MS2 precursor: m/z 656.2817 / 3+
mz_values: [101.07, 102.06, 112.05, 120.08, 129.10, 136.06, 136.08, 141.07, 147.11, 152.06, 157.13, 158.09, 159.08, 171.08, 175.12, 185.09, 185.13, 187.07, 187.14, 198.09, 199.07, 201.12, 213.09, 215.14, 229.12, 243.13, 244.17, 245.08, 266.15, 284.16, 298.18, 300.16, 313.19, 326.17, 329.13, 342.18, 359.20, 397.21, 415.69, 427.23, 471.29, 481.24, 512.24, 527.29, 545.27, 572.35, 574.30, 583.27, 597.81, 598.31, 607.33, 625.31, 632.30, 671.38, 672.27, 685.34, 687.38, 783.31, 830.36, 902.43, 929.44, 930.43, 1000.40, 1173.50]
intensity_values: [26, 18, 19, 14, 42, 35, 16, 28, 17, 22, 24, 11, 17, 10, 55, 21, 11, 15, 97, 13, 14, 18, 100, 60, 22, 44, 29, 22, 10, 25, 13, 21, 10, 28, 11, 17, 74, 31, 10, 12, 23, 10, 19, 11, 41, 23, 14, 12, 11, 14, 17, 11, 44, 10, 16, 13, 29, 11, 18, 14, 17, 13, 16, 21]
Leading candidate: ADPDIAIDEVS[Phospho]ESGEPSR (prob. 0.99)
Share of listed intensity explained: 33%
Observed mass: 1965.823 Da
Residues the ladder does not order: A1-D2, P3-I5, I7-E12, G14-E15, P16-S17
Explained peaks: y3 = 359.20; y1 = 175.12; y6 = 632.30; y5 = 545.27; int. PDIA = 397.21; int. PDI = 326.17; y11-H3PO4 = 1173.50; int. DIA = 300.16; b5 = 512.24; y8-H3PO4 = 830.36; imm E = 102.06; y3-NH3 = 342.18; y9-H3PO4 = 929.44; a2 = 159.08; b2 = 187.07; y9-H3PO4 13C = 930.43; b6 = 583.27; y1-NH3 = 158.09; int. PDIAID = 625.31; y8-H3PO4^2+ = 415.69

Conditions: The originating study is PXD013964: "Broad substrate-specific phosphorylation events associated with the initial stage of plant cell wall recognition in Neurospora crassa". Organism: Neurospora crassa. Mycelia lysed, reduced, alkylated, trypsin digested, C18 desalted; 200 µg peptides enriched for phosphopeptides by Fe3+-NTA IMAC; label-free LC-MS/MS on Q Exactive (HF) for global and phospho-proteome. The sample: strain: FGSC 2489; genotype: wild type; medium: Vogel's salts, pre-grown on 2% sucrose; treatment: D-galacturonic acid + L-rhamnose; dose: 1 mM each; time: 2 minute; extract: IMAC phosphopeptide enrichment.